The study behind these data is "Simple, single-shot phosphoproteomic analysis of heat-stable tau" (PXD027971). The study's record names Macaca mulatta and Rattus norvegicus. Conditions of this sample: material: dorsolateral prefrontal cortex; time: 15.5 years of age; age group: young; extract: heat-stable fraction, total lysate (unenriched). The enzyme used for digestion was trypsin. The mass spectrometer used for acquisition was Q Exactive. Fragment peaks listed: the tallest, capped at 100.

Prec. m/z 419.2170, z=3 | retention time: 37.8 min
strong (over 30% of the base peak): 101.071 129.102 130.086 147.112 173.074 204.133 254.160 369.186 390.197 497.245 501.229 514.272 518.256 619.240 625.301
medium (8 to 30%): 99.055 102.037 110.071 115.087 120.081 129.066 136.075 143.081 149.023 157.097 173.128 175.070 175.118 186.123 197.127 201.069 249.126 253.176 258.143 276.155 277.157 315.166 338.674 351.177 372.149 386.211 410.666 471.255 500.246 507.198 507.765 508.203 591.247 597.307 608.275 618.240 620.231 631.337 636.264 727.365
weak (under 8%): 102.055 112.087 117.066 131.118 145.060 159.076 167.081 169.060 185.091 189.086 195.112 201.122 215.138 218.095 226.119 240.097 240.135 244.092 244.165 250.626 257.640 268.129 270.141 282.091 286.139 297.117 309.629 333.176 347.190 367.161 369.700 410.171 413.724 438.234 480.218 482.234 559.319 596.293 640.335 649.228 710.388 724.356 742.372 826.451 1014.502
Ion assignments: -
Top hit: no confident match
Observed mass: 1254.629 Da